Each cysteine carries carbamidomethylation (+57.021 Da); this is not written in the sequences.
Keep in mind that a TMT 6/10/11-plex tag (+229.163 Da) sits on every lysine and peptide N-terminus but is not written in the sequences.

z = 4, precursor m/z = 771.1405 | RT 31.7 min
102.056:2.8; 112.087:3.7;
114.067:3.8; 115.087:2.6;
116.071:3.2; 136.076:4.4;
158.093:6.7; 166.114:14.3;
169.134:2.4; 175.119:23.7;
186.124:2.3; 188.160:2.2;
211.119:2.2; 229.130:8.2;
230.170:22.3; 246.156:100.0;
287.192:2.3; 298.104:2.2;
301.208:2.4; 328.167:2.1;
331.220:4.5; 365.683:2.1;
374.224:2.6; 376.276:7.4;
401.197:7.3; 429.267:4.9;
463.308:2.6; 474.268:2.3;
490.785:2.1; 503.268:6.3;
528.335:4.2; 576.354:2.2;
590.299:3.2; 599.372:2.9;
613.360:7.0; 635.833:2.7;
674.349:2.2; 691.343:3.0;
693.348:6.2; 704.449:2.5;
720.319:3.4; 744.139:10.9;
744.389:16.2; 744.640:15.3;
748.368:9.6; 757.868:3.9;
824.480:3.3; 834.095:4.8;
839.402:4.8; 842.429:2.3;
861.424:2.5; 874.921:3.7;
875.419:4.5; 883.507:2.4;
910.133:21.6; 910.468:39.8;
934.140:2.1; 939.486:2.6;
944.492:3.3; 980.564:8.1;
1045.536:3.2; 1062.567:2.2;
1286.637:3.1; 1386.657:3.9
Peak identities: 175.12 is y1 | 331.22 is y2 | 166.11 is y2^2+ | 401.20 is y6^2+ | 301.21 is b1 | 429.27 is b2 | 528.34 is b3 | 599.37 is b4 | 158.09 is y1-NH3 | 102.06 is imm. E | 112.09 is imm. R-NH3 | 230.17 is intact tag
Candidate peptides:
1) AQVASEAGAGVPRPSGASSLEEPEEDRR - 0.90
Calculated monoisotopic mass: 3080.5326 Da | Mass error: +0.1 ppm | Share of listed intensity explained: 21% | Bond coverage: 7 of 27 | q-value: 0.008 | Organism: Mus musculus | Stretches of unproven order: S5-E22, P23-D26

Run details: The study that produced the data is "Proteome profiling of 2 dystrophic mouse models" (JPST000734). The material is from Mus musculus. Sample conditions: strain: C57BL/6 background; material: tibialis anterior muscle; health: mixed: healthy and Duchenne muscular dystrophy models; time: 16 weeks of age; multiplexed genotypes: wild type, mdx, mdx52 (3 mice each); fraction: IEF fraction 47. Digestion protease: trypsin. Instrument: Q Exactive (fragmentation by HCD).